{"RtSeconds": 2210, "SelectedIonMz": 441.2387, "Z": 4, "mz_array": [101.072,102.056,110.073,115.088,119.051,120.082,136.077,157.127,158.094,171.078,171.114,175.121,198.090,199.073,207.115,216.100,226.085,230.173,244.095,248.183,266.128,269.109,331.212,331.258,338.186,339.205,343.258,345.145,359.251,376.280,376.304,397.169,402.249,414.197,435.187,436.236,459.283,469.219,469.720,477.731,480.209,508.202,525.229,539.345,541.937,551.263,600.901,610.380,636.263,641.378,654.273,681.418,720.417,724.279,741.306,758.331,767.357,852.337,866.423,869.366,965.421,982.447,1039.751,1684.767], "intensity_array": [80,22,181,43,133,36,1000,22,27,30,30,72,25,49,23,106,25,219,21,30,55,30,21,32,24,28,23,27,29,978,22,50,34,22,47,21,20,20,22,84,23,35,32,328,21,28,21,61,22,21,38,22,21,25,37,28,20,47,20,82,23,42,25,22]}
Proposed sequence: TNEQMHQLVAAYK(+229.16)
Conf.: 0.99
Chemical formula: C74[13C]4H125N20[15N]O23S
Theoretical neutral mass: 1760.9082 Da
Mass error: +9.9 ppm
Share of listed intensity explained: 76%
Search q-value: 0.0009
Observed mass: 1760.926 Da
Stretches of unproven order: T1-N2, Q4-H6
Peak labels: immonium Q 101.072; immonium E 102.056; immonium H 110.073; immonium Y 136.077; internal VA 171.114; b(2)-H2O 198.090; b(2)-NH3 199.073; b(2) 216.100; internal NE-H2O 226.085; tag ion 230.173; internal NE 244.095; internal HQ 266.128; internal MH 269.109; b(3) 345.145; y(1)-NH3 359.251; y(1) 376.280; internal QMH 397.169; b(7)^2 435.187; internal QMHQ 525.229; y(2) 539.345; y(3) 610.380; y(4) 681.418; b(6)-NH3 724.279; b(6) 741.306; b(7)-NH3 852.337; b(7) 869.366; b(8)-NH3 965.421; b(8) 982.447

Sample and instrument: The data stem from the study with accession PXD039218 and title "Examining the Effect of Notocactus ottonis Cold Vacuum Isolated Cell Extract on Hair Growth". Sample details: organism: Mus musculus; material: skin; treatment: vehicle (propylene glycol, ethanol, water); time: 1 week; fraction: 4. Digestion: trypsin. Fragmentation was carried out by HCD, with Q Exactive as the instrument.